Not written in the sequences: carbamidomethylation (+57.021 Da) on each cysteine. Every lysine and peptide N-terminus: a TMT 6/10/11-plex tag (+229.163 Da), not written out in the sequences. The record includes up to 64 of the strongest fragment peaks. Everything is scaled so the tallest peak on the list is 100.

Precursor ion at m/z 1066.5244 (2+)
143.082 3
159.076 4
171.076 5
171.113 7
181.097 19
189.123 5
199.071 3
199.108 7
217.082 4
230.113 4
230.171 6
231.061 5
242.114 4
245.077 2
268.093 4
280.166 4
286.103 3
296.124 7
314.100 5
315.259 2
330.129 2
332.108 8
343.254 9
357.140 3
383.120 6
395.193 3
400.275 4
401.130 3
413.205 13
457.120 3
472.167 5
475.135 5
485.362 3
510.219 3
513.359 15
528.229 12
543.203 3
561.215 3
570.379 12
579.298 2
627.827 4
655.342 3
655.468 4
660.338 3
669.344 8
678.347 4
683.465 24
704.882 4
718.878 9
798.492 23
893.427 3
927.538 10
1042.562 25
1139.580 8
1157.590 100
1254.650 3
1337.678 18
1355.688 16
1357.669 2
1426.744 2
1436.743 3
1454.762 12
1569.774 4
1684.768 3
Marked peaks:
ion	m/z
internal AA	143.082
internal SA	159.076
y2-H2O	171.113
internal PT-H2O	181.097
y2	189.123
internal DT-H2O	199.071
internal PT	199.108
internal DT	217.082
internal SAA	230.113
whole tag	230.171
internal DD	231.061
internal DE	245.077
internal DDT-H2O	314.100
a1	315.259
internal VDD	330.129
internal DDT	332.108
b1	343.254
b2	400.275
internal DPTV	413.205
a3	485.362
b3	513.359
internal PTVDD	528.229
b4	570.379
a5	655.468
b5	683.465
b6	798.492
b7	927.538
b8	1042.562
b9-H2O	1139.580
b9	1157.590
b10	1254.650
b11-H2O	1337.678
b11	1355.688
b12-H2O	1436.743
b12	1454.762
b13	1569.774
Possible sequences:
#1 LGLGIDEDDPTVDDTSAAV, 0.99
Mass error: -1.4 ppm | Share of listed intensity explained: 79% | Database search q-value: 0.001 | Protein match: Heat shock protein HSP 90-alpha (Hsp90aa1, P07901) | Protein positions: 695-713 | Species: Mus musculus | Observed mass: 2131.034 Da | Order taken from the database: D14-A17, A18-V19

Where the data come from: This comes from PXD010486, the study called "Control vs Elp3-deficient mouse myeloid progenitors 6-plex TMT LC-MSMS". Sample species: Mus musculus. The digesting enzyme was trypsin. The spectra were recorded on Q Exactive.